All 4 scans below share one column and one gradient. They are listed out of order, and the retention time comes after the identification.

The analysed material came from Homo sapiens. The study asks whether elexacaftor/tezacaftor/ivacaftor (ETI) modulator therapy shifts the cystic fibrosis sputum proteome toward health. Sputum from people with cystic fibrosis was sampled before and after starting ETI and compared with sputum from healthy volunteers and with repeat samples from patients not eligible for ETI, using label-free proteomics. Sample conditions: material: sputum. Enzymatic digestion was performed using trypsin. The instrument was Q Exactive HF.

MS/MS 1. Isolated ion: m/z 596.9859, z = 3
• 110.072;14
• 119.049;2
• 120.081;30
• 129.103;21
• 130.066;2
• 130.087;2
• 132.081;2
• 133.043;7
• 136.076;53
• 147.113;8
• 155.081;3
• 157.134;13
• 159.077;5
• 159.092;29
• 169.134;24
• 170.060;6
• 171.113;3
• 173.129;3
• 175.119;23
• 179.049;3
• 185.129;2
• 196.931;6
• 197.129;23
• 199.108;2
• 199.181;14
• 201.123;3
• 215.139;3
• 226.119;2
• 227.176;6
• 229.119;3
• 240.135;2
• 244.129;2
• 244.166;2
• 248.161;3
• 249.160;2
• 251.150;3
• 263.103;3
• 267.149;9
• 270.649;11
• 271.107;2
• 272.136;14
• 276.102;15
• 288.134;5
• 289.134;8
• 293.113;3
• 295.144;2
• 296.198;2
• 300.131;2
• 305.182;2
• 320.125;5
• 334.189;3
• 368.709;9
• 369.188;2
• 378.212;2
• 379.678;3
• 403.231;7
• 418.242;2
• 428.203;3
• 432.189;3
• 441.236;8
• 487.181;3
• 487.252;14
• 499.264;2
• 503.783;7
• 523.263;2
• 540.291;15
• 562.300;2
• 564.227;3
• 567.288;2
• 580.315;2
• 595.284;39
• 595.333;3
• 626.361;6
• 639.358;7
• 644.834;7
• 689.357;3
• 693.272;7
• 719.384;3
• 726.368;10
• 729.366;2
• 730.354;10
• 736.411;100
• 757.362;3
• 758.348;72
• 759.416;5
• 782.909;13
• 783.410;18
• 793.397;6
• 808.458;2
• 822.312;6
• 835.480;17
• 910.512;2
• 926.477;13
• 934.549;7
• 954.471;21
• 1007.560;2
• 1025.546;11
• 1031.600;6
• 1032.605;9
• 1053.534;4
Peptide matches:
#1 RDPPQ[Deamidated]YPVVPVHLDR (98%)
Peak annotations: 175.119 -> y1, 403.231 -> y3, 540.291 -> y4, 270.649 -> y4++, 639.358 -> y5, 736.411 -> y6, 368.709 -> y6++, 835.480 -> y7, 418.242 -> y7++, 934.549 -> y8, 1031.600 -> y9, 759.416 -> y13++, 272.136 -> b2, 369.188 -> b3, 595.284 -> b5, 758.348 -> b6, 379.678 -> b6++, 428.203 -> b7++, 954.471 -> b8, 1053.534 -> b9, 523.263 -> y4-NH3, 719.384 -> y6-NH3, 567.288 -> b10-NH3++, 730.354 -> a6, 926.477 -> a8, 1025.546 -> a9, 169.134 -> int(PV-CO), 197.129 -> int(PV), 201.123 -> int(LD-CO), 229.119 -> int(LD), 251.150 -> int(HL), 293.113 -> int(Q[Deamidated]Y), 296.198 -> int(PVV), 334.189 -> int(PVH), 562.300 -> int(PVHLD), 110.072 -> H immonium, 136.076 -> Y immonium
tR = 22.1 min

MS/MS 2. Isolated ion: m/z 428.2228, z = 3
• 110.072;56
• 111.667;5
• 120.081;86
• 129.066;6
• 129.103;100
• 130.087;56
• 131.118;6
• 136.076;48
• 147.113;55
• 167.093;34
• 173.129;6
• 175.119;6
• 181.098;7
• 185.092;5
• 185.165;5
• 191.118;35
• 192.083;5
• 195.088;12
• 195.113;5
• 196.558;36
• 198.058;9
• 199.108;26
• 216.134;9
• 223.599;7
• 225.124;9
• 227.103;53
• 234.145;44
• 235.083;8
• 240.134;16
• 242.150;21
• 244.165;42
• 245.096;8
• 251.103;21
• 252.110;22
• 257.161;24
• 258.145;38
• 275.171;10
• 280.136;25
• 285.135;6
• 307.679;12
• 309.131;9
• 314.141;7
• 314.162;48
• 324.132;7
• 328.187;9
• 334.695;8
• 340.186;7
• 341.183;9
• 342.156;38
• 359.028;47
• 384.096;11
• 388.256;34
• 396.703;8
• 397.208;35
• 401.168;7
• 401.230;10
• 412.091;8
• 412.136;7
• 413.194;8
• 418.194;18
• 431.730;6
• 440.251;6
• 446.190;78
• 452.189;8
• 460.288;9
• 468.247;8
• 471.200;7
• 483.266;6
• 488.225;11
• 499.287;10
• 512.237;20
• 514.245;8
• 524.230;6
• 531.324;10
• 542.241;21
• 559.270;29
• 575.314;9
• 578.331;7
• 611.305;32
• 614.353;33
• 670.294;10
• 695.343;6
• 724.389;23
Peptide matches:
#1 NHGHILVDYSK (99%)
Peak annotations: 147.113 -> y1, 234.145 -> y2, 397.208 -> y3, 199.108 -> y3++, 512.237 -> y4, 611.305 -> y5, 724.389 -> y6, 252.110 -> b2, 309.131 -> b3, 446.190 -> b4, 223.599 -> b4++, 559.270 -> b5, 129.103 -> y1-H2O, 130.087 -> y1-NH3, 216.134 -> y2-H2O, 235.083 -> b2-NH3, 418.194 -> a4, 328.187 -> int(LVD), 110.072 -> H immonium, 136.076 -> Y immonium
tR = 17.0 min

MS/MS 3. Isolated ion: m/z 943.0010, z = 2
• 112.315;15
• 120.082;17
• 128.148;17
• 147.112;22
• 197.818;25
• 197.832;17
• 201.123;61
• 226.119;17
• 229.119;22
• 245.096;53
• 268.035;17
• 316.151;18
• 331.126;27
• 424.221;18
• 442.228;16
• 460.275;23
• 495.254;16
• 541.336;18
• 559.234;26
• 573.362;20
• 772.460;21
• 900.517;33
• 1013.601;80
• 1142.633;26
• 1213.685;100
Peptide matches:
#1 DLSDQIAELQAQIAELK (99%)
Peak annotations: 147.112 -> y1, 460.275 -> y4, 573.362 -> y5, 772.460 -> y7, 900.517 -> y8, 1013.601 -> y9, 1142.633 -> y10, 1213.685 -> y11, 229.119 -> b2, 316.151 -> b3, 559.234 -> b5, 201.123 -> a2, 331.126 -> int(SDQ), 442.228 -> int(QIAE)
tR = 36.3 min

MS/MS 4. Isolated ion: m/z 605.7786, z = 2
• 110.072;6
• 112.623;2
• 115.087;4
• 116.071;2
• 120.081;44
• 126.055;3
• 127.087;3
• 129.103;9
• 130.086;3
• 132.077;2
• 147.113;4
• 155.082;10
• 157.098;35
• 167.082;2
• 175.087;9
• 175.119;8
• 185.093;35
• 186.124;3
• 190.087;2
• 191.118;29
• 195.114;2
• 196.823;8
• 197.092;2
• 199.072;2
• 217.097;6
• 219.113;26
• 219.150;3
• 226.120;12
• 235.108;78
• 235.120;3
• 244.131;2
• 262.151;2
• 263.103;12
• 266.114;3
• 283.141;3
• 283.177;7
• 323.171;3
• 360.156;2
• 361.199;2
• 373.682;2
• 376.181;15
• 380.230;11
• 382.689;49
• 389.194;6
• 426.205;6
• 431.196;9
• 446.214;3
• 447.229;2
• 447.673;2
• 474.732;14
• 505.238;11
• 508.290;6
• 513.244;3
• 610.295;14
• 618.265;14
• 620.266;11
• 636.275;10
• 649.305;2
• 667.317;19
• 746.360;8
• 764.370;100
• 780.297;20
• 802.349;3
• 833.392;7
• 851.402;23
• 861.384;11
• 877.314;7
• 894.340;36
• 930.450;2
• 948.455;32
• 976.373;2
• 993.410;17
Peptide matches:
#1 DFPSPGPHGGDK (99%)
Peak annotations: 147.113 -> y1, 376.181 -> y4, 513.244 -> y5, 610.295 -> y6, 667.317 -> y7, 764.370 -> y8, 382.689 -> y8++, 851.402 -> y9, 426.205 -> y9++, 948.455 -> y10, 474.732 -> y10++, 263.103 -> b2, 360.156 -> b3, 129.103 -> y1-H2O, 130.086 -> y1-NH3, 244.131 -> y2-H2O, 649.305 -> y7-H2O, 746.360 -> y8-H2O, 373.682 -> y8-H2O++, 833.392 -> y9-H2O, 930.450 -> y10-H2O, 235.108 -> a2, 127.087 -> int(PG-CO), 155.082 -> int(PG), 157.098 -> int(PS-CO), 167.082 -> int(PS-H2O), 185.093 -> int(PS), 235.120 -> int(PH), 389.194 -> int(PGPH), 446.214 -> int(PGPHG), 110.072 -> H immonium, 120.081 -> F immonium
tR = 17.5 min